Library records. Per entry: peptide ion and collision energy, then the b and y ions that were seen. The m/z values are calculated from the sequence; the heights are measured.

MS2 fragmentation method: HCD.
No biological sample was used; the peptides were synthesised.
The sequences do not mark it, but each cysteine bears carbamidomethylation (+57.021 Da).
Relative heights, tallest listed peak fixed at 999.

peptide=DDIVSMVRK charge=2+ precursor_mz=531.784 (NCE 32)
147.1128 60 y1
231.0612 220 b2
303.2139 40 y2
310.6811 20 y5++
344.1452 420 b3
360.2153 90 y6++
402.2823 70 y3
416.7573 120 y7++
443.2137 40 b4
533.3228 130 y4
620.3549 999 y5
719.4233 729 y6
832.5073 60 y7
916.4557 10 b8

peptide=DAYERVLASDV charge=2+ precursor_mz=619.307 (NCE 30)
187.0713 180 b2
350.1347 480 b3
380.2216 10 y7++
479.1772 629 b4
526.2745 20 y9++
759.4359 999 y7
888.4785 679 y8
1051.5419 130 y9

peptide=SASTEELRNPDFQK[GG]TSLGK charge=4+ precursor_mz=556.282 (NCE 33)
147.1128 170 y1
159.0764 999 b2
204.1343 589 y2
246.1084 90 b3
317.2183 220 y3
374.2216 60 y6++
404.2504 370 y4
438.2509 50 y7++
505.2980 679 y5
511.7851 260 y8++
617.8250 170 y10++
625.9902 50 y15+++
659.6727 90 y16+++
688.6834 110 y17+++
747.4359 619 y6
752.8970 250 y12++
809.4390 390 y13++
873.9603 519 y14++
875.4945 290 y7
938.4816 739 y15++
989.0054 110 y16++
1022.5629 270 y8
1137.5898 60 y9
1234.6426 50 y10

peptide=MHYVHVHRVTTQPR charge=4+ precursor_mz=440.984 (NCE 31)
175.1190 70 y1
269.1067 300 b2
272.1717 130 y2
332.1895 50 y8+++
334.6523 100 b5++
365.2123 120 y9+++
384.1865 10 b6++
410.8987 390 y10+++
429.2512 100 y7++
432.1700 100 b3
443.9214 100 y11+++
454.5680 10 b11+++
497.7807 919 y8++
498.2759 839 y12+++
501.2780 50 y4
530.7665 20 b8++
531.2384 80 b4
543.9622 999 y13+++
547.3149 749 y9++
580.3007 20 b9++
602.3256 50 y5
615.8444 529 y10++
665.3785 470 y11++
668.2973 50 b5
681.3484 10 b11++
701.3940 70 y6
746.9102 330 y12++

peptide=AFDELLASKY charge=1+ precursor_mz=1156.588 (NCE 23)
310.1761 40 y2
334.1397 20 b3
397.2082 90 y3
463.1823 90 b4
468.2453 360 y4
576.2664 380 b5
581.3293 300 y5
689.3505 729 b6
694.4134 150 y6
760.3876 999 b7
823.4560 220 y7
847.4196 869 b8
938.4829 80 y8
975.5146 779 b9

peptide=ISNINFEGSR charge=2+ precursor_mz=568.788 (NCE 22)
175.1190 30 y1
201.1234 320 b2
262.1510 30 y2
315.1663 380 b3
319.1725 180 y3
411.7089 20 y7++
428.2504 280 b4
448.2150 240 y4
468.7303 280 y8++
512.2463 190 y9++
542.2933 80 b5
595.2834 310 y5
689.3617 40 b6
709.3264 999 y6
818.4043 30 b7
822.4105 240 y7
936.4534 380 y8
1023.4854 300 y9

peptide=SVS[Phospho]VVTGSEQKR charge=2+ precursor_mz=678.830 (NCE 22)
175.1190 260 y1
187.1077 80 b2
354.1061 160 b3
453.1745 70 b4
502.2802 250 y9++
552.2429 170 b5
585.7794 789 y10++
704.3686 500 y6
805.4163 999 y7
904.4847 609 y8
1003.5531 100 y9
1170.5514 90 y10

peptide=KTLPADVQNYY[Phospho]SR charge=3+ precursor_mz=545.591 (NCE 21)
175.1190 10 y1
230.1499 30 b2
262.1510 110 y2
313.6790 90 b6++
334.6256 150 y4++
343.2340 320 b3
363.2133 310 b7++
391.6471 250 y5++
427.2425 180 b8++
440.2867 10 b4
455.6764 330 y6++
484.2640 200 b9++
505.1806 669 y3
511.3239 70 b5
562.7241 20 y8++
565.7957 150 b10++
598.2426 30 y9++
626.3508 999 b6
646.7690 619 y10++
668.2440 500 y4
703.3110 40 y11++
725.4192 559 b7
782.2869 999 y5
853.4778 260 b8
910.3455 90 y6
967.5208 180 b9

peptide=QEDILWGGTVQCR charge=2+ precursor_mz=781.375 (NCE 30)
175.1190 60 y1
258.1085 90 b2
335.1496 50 y2
373.1354 240 b3
463.2082 60 y3
486.2195 160 b4
562.2766 50 y4
599.3035 60 b5
720.3458 180 y6
777.3672 939 y7
963.4465 999 y8
1076.5305 549 y9
1189.6146 60 y10
1304.6416 140 y11

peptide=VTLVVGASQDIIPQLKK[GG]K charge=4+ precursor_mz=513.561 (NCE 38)
147.1128 180 y1
201.1234 340 b2
314.2074 130 b3
379.7478 20 y5++
389.2507 10 y2
413.2758 130 b4
428.2742 689 y6++
442.2697 40 y10+++
484.8162 100 y7++
517.3456 110 y3
541.3582 60 y8++
569.3657 50 b6
598.8717 70 y9++
630.4297 150 y4
662.9010 20 y10++
706.4170 20 y11++
758.4883 70 y5
770.4463 30 y13++
855.5411 999 y6
968.6251 120 y7
1081.7092 30 y8
1196.7361 20 y9

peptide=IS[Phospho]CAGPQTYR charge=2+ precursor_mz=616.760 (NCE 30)
175.1190 100 y1
281.0897 40 b2
332.6743 110 y5++
338.1823 80 y2
361.1850 40 y6++
396.7036 40 y7++
439.2299 130 y3
476.7189 30 y8++
567.2885 50 y4
664.3413 450 y5
721.3628 999 y6
792.3999 450 y7
952.4305 160 y8
1119.4288 50 y9

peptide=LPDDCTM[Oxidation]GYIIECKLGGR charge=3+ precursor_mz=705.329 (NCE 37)
175.1190 462 y1
211.1441 247 b2
232.1404 86 y2
289.1619 344 y3
326.1711 86 b3
402.2459 451 y4
441.1980 118 b4
530.3409 365 y5
690.3716 698 y6
819.4141 945 y7
906.3332 226 b8
932.4982 999 y8
1045.5823 473 y9
1069.3965 129 b9
1208.6456 129 y10
1265.6671 269 y11

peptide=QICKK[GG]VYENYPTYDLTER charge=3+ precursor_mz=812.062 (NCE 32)
175.1190 60 y1
242.1499 40 b2
304.1616 20 y2
402.1806 20 b3
405.2092 30 y3
497.7456 120 y8++
518.2933 130 y4
530.2755 30 b4
582.2975 30 b8++
633.3203 100 y5
796.3835 160 y6
871.4818 30 b6
897.4312 190 y7
994.4840 999 y8
1157.5474 100 y9
1271.5902 70 y10
1400.6328 40 y11